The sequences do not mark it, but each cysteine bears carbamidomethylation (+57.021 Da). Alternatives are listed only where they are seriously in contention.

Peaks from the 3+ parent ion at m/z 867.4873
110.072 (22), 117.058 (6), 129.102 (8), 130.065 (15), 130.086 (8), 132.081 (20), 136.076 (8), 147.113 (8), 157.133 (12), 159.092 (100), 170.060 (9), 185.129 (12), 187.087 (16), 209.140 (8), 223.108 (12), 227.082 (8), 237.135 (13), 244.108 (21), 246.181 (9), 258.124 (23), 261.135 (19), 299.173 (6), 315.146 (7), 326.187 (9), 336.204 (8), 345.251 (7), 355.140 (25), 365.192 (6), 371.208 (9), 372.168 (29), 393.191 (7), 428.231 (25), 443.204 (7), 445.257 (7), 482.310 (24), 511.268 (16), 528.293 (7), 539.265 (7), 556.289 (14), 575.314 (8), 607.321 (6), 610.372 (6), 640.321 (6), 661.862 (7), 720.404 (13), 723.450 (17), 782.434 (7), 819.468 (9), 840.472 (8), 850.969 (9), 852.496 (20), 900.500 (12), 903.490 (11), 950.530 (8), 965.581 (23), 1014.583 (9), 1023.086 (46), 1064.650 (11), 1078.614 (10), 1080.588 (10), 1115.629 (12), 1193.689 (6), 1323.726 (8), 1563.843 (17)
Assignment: LAWGQPVGLRHTGYVIELQHVVK - 0.99
Modified residues: none
Theoretical neutral mass: 2599.4387 Da
Error: +0.5 ppm
Intensity explained: 63%
Backbone bonds with an ion: 14 of 22
Protein match: Glutamine--tRNA ligase (QARS1, P47897)
Protein's organism: Homo sapiens
Precursor neutral mass: 2599.440 Da
Order not shown by the fragments: L1-A2, P6-R10, H11-Y14
Labelled peaks:
159.092 immonium W
1023.086 y18^2
372.168 WGQ internal
428.231 b4
482.310 y4
965.581 y8
258.124 AW internal
110.072 immonium H
244.108 WG internal
852.496 y7
723.450 y6
556.289 b5
237.135 HV internal
1115.629 y20^2
157.133 a2
185.129 b2
1064.650 y9
1078.614 b10
246.181 y2
371.208 b3
1014.583 y18-17^2
147.113 y1
136.076 immonium Y
209.140 HV-28 internal
130.086 y1-17
129.102 y1-18
336.204 HVV internal
443.204 AWGQ internal
315.146 AWG internal
345.251 y3
528.293 a5
539.265 b5-17
365.192 QHV internal
610.372 y5

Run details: Organism: Homo sapiens. Protease for the digest: trypsin. Fragmented using HCD.